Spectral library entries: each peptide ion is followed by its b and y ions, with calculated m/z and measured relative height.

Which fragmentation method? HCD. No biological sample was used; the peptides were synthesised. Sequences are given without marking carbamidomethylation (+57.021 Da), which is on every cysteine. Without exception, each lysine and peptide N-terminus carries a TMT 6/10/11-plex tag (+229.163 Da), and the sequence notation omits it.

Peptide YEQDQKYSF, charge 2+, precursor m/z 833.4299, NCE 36
253.12	0.01 y2
393.23	0.32 b1
522.28	0.39 b2
625.84	0.31 b6++
650.33	0.19 b3
707.37	0.16 b7++
750.89	0.13 b8++
765.36	1.00 b4
773.44	0.21 y4
893.42	0.23 b5
901.50	0.44 y5
1016.53	0.11 y6
1144.58	0.11 y7
1273.63	0.12 y8

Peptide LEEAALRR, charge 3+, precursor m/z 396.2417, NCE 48
175.12	1.00 y1
222.66	0.02 y3++
258.17	0.03 y4++
293.69	0.10 y5++
331.22	0.02 y2
343.25	0.58 b1
358.21	0.04 y6++
422.74	0.03 y7++
444.30	0.23 y3
472.30	0.51 b2
515.34	0.01 y4
586.38	0.01 y5
601.34	0.21 b3
672.38	0.06 b4
715.42	0.01 y6
743.41	0.01 b5

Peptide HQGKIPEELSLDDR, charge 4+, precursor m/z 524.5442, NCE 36
175.12	0.32 y1
184.12	0.03 b1++
248.15	0.09 b2++
259.63	0.01 y4++
276.66	0.19 b3++
290.15	0.52 y2
303.15	0.01 y5++
303.86	0.49 b4+++
341.56	0.33 b5+++
367.23	0.24 b1
373.91	0.02 b6+++
405.17	0.21 y3
416.92	0.14 b7+++
455.29	0.78 b4++
459.93	0.17 b8+++
495.29	0.04 b2
497.63	0.02 b9+++
511.83	1.00 b5++
518.26	0.21 y4
526.64	0.01 b10+++
537.26	0.03 y9++
552.31	0.02 b3
560.36	0.02 b6++
564.33	0.04 b11+++
605.29	0.70 y5
624.88	0.26 b7++
689.40	0.53 b8++
718.37	0.24 y6
745.94	0.04 b9++
772.43	0.01 y11++
789.46	0.03 b10++
847.42	0.17 y7
976.46	0.09 y8
1073.51	0.22 y9

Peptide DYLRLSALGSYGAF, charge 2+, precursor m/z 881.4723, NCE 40
166.09	1.00 y1
237.12	0.23 y2
345.20	0.64 b1
508.26	0.34 b2
524.80	0.17 b7++
581.35	0.15 b8++
609.86	0.42 b9++
621.34	0.26 b3
653.37	0.63 b10++
734.90	0.23 b11++
763.41	0.56 b12++
777.45	0.10 b4
798.93	0.12 b13++
977.56	0.09 b6
1048.60	0.09 b7
1218.70	0.07 b9
1305.74	0.11 b10
1417.75	0.24 y13

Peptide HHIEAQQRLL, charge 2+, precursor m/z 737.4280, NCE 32
367.23	1.00 b1
473.26	0.06 b6++
504.29	0.44 b2
529.35	0.06 y4
554.32	0.12 y9++
615.34	0.50 b8++
617.37	0.25 b3
671.88	0.12 b9++
746.41	0.31 b4
857.48	0.31 y7
945.51	0.06 b6
970.57	0.44 y8
1107.63	0.81 y9

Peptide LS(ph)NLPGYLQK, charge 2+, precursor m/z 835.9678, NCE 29
343.25	0.20 b1
376.28	0.25 y1
467.78	0.02 y6++
504.33	0.14 y2
510.25	0.07 b2
617.42	0.12 y3
624.30	0.07 b3
737.38	0.46 b4
780.48	0.05 y4
837.50	0.06 y5
891.45	0.03 b6
934.56	1.00 y6
1047.64	0.10 y7
1054.52	0.03 b7
1161.68	0.16 y8
1167.60	0.02 b8
1295.66	0.04 b9
1328.68	0.02 y9

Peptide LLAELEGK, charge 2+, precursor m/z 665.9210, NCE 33
343.25	1.00 b1
376.28	0.16 y1
433.30	0.86 y2
456.34	0.78 b2
527.38	0.44 b3
562.34	0.46 y3
656.42	0.85 b4
675.42	0.65 y4
769.50	0.39 b5
804.47	0.50 y5
875.50	0.90 y6
898.54	0.53 b6
955.57	0.09 b7
988.59	0.95 y7

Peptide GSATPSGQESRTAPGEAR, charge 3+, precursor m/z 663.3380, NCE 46
175.12	0.66 y1
246.16	1.00 y2
265.14	0.02 y5++
287.19	0.10 b1
374.22	0.25 b2
432.22	0.04 y4
445.26	0.48 b3
472.75	0.11 y9++
529.27	0.36 y5
546.31	0.75 b4
600.31	0.22 y6
601.30	0.05 y11++
629.81	0.02 y12++
644.33	0.05 b11++
694.85	0.05 b12++
701.36	0.21 y7
721.85	0.05 y14++
730.39	0.11 b6
787.41	0.08 b7
807.41	0.04 b15++
871.93	0.05 b16++
915.47	0.06 b8

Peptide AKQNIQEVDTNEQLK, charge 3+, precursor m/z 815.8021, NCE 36
301.21	0.08 b1
329.74	0.05 b2++
376.28	0.63 y1
393.77	0.09 b3++
450.79	0.61 b4++
489.36	0.41 y2
507.33	0.40 b5++
571.36	0.66 b6++
617.42	0.31 y3
635.88	1.00 b7++
658.47	0.06 b2
685.41	0.29 b8++
742.93	0.60 b9++
746.46	0.24 y4
786.52	0.06 b3
793.45	0.11 b10++
850.47	0.12 b11++
860.50	0.22 y5
900.57	0.15 b4
914.99	0.13 b12++
961.55	0.31 y6
979.02	0.07 b13++
1013.65	0.11 b5
1035.57	0.03 b14++
1073.10	0.02 y14++
1076.58	0.35 y7
1141.71	0.08 b6
1175.65	0.16 y8
1270.75	0.08 b7
1304.69	0.12 y9
1369.82	0.04 b8
1432.75	0.07 y10
1484.85	0.06 b9
1545.83	0.02 y11

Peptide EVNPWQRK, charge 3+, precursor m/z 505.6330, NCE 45
266.69	0.01 y2++
359.21	0.55 b1
376.28	0.68 y1
458.28	0.44 b2
472.29	0.09 y5++
529.31	0.03 y6++
570.31	0.03 b7++
572.32	1.00 b3
578.84	0.05 y7++
660.44	0.05 y3
669.38	0.08 b4
846.51	0.02 y4
855.46	0.05 b5
943.57	0.05 y5
983.51	0.04 b6
1057.61	0.03 y6

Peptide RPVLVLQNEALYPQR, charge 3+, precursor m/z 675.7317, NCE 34
175.12	0.24 y1
193.64	0.02 b1++
200.62	0.03 y3++
282.15	0.02 y4++
291.70	0.04 b3++
303.18	0.03 y2
348.24	0.16 b4++
386.27	0.08 b1
397.78	0.47 b5++
400.23	0.52 y3
454.32	0.47 b6++
518.35	0.66 b7++
559.78	0.01 y9++
563.29	0.40 y4
575.37	0.42 b8++
582.39	0.02 b3
639.89	0.69 b9++
675.41	1.00 b10++
695.48	0.10 b4
731.95	0.28 b11++
747.41	0.47 y6
794.54	0.19 b5
813.48	0.10 b12++
876.46	0.17 y7
907.63	0.15 b6
926.04	0.03 b14++
990.50	0.31 y8
1035.69	0.06 b7
1118.56	0.14 y9
1149.73	0.02 b8
1231.64	0.07 y10
1278.77	0.02 b9
1330.71	0.01 y11
1349.81	0.01 b10
1462.89	0.01 b11